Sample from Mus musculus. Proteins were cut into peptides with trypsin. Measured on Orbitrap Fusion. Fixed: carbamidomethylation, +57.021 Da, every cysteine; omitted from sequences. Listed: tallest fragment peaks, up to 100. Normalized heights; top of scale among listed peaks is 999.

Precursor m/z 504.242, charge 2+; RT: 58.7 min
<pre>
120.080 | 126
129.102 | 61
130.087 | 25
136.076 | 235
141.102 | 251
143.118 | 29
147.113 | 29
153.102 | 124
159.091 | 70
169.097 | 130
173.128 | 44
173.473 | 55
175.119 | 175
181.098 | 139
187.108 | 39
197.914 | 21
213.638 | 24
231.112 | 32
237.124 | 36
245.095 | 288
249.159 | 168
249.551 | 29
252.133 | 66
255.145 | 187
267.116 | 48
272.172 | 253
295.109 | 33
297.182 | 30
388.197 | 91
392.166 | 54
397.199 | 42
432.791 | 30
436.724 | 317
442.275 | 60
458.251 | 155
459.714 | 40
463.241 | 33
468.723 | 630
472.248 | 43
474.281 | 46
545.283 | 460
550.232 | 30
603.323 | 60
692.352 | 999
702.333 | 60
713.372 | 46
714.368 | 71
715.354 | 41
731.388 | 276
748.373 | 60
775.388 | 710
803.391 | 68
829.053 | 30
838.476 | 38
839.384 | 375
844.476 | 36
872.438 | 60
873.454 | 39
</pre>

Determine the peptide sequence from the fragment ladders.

The neutral mass of the precursor (m/z 504.242, 2+) is 1006.469 Da.

y series from the C-terminal end, starting value H2O + H+ (19.018):
y1 175.119: +156.101 = R
y2 272.172: +97.053 = P
y3 458.251: +186.079 = W
y4 545.283: +87.032 = S
y5 692.352: +147.069 = F
y6 839.384: +147.032 = M(+15.99)
From the last y ion to the intact peptide (MH+): 168.09 = a gap (could be A + P, in either order)

b ladder, starting at 1.007 for a proton, read from the N-terminus:
b2 169.097: +168.090 = a gap (could be A + P, in either order)
b? 550.232: +381.135 = an unresolved gap
What is left from the last b ion to MH+ less water: 439.23 = an unresolved gap

Putting the steps together: <gap 168.090>M(ox)FSWPR. This is not a full sequence.

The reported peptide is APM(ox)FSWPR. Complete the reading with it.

The gap of 168.090 is AP, calculated 168.090.
The peptide's calculated mass is 1006.469 Da.

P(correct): 0.99
Peak annotations: 692.352 is y5; 775.388 is y6-CH4SO; 468.723 is y7++; 545.283 is y4; 839.384 is y6; 436.724 is y7-CH4SO++; 245.095 is int PM(ox); 272.172 is y2; 141.102 is a2; 255.145 is y2-NH3; 175.119 is y1; 458.251 is y3; 169.097 is b2; 120.080 is immonium F; 159.091 is immonium W; 252.133 is b3-CH4SO; 872.438 is y7-CH4SO; 392.166 is int PM(ox)F; 267.116 is int M(ox)F-CO; 459.714 is y7-H2O++; 295.109 is int M(ox)F; 550.232 is b5